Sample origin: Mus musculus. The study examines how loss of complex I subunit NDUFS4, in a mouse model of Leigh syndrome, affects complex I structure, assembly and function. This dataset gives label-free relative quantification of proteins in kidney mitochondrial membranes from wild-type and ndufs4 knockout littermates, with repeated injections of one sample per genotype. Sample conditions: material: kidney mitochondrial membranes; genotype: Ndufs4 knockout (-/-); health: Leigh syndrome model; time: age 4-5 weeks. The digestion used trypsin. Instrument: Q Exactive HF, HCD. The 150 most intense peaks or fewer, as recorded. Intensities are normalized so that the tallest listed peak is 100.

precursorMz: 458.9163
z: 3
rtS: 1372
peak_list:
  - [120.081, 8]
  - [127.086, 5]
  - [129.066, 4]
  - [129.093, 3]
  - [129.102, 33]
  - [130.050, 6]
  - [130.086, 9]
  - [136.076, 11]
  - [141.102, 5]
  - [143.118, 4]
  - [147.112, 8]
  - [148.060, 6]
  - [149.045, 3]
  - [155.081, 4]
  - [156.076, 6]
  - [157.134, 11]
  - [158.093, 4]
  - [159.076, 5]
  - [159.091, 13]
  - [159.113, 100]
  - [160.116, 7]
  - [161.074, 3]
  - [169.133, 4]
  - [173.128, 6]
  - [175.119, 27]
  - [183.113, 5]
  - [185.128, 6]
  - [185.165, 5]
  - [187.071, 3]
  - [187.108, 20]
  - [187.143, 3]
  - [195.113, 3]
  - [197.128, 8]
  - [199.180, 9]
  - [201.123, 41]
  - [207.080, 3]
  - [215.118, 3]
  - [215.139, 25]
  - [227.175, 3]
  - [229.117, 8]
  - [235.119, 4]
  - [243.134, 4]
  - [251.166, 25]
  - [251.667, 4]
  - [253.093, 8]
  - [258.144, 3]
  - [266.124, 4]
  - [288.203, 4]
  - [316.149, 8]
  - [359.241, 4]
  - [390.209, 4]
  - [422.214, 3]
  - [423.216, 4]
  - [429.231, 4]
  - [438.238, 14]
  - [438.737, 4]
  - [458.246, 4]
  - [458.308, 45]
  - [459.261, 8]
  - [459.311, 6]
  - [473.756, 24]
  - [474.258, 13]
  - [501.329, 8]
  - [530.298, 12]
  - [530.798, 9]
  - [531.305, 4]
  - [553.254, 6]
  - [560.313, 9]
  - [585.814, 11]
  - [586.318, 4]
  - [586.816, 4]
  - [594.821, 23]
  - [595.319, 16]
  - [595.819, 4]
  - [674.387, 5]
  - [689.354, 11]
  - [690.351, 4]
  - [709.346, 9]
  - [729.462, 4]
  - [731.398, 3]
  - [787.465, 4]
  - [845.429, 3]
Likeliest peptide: SVEIAGTTDGIRR [99%]
Chemical formula: C56H99N19O21
Calculated monoisotopic mass: 1373.7263 Da
Error: +0.6 ppm
Intensity explained: 57%
Cleavages seen: 6 of 12
Species: Mus musculus
Measured neutral mass: 1373.727 Da
Termini: one end was not made by the enzyme
Peak labels: 175.119 is y1; 501.329 is y4; 251.166 is y4++; 438.238 is y8++; 473.756 is y9++; 530.298 is y10++; 594.821 is y11++; 187.108 is b2; 316.149 is b3; 429.231 is b4; 158.093 is y1-NH3; 585.814 is y11-H2O++; 159.113 is a2; 129.066 is int AG; 157.134 is int IA-CO; 159.076 is int GT; 185.128 is int IA; 201.123 is int VE-CO; 215.139 is int EI-CO; 229.117 is int VE; 243.134 is int EI; 160.116 is a2 M+1; 251.667 is y4++ M+1; 438.737 is y8++ M+1; 474.258 is y9++ M+1; 530.798 is y10++ M+1; 531.305 is y10++ M+2; 586.318 is y11-H2O++ M+1; 586.816 is y11-H2O++ M+2; 595.319 is y11++ M+1; 595.819 is y11++ M+2